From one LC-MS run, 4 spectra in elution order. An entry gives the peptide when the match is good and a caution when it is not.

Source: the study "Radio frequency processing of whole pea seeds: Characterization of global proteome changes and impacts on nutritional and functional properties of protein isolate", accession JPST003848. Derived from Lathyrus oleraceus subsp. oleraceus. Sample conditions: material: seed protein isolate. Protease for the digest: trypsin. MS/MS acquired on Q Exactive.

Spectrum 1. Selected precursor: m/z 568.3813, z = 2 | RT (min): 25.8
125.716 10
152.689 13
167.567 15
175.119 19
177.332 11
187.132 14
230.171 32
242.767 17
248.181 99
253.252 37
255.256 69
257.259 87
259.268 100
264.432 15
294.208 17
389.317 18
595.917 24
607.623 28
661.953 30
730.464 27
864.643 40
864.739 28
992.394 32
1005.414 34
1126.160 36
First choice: none found

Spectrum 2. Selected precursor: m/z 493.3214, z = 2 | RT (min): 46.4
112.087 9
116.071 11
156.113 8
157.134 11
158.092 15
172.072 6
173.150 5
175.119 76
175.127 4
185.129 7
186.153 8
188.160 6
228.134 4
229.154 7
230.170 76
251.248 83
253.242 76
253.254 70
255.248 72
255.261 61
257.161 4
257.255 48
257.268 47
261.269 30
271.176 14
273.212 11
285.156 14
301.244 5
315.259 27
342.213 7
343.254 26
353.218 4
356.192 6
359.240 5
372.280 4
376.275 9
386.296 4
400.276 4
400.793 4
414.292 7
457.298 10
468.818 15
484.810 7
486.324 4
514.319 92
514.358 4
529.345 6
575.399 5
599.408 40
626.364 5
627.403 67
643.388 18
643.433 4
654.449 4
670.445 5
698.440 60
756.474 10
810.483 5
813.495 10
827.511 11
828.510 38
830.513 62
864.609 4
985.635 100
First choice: [TMT6plex]-LNGIALR
Match probability: 85%
Ions assigned:
* 112.087 = imm R-NH3
* 158.092 = y1-NH3
* 175.119 = y1
* 230.170 = tag ion
* 271.176 = y2-NH3
* 285.156 = int NGI
* 315.259 = a1
* 342.213 = y3-NH3
* 343.254 = b1
* 356.192 = int NGIA
* 359.240 = y3
* 457.298 = b2
* 484.810 = precursor-NH3 2+
* 486.324 = a3
* 514.319 = b3
* 529.345 = y5
* 599.408 = a4
* 626.364 = y6-NH3
* 627.403 = b4
* 643.388 = y6
* 670.445 = a5
* 698.440 = b5
* 985.635 = precursor

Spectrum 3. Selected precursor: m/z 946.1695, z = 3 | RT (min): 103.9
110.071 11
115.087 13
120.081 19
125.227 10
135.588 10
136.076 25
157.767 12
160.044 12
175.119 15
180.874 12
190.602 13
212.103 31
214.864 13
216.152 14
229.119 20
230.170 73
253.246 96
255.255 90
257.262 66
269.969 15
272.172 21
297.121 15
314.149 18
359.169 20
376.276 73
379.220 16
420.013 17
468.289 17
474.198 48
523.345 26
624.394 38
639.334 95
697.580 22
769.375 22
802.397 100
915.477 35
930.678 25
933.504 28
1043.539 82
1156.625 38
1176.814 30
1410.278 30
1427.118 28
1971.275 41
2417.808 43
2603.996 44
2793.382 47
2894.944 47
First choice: [TMT6plex]-FFDYIQIPNFDIAADAAATFK[TMT6plex]
Match probability: 45%
Lower-ranked matches: [TMT6plex]-FFDYIQLPNFDIAADAAATFK[TMT6plex] (confidence 45%)
Ions assigned for the leading candidate:
* 120.081 = imm F
* 136.076 = imm Y
* 230.170 = tag ion
* 359.169 = int PNF
* 376.276 = y1
* 474.198 = int PNFD
* 523.345 = y2
* 624.394 = y3
* 639.334 = b3
* 802.397 = b4
* 915.477 = b5
* 1043.539 = b6
* 1156.625 = b7

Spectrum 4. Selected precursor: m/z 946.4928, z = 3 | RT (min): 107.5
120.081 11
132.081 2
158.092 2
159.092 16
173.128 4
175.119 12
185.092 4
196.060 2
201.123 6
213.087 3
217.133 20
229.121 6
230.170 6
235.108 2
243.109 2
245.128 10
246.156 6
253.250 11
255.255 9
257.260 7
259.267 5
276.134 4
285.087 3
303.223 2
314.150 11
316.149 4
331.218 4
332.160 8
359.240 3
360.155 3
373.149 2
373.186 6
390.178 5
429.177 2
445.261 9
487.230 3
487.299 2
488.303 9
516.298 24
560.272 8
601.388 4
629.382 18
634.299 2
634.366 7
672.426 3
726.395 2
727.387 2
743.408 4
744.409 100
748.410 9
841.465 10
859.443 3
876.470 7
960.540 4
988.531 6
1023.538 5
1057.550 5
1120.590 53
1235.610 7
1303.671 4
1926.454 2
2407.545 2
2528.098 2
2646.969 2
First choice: unassigned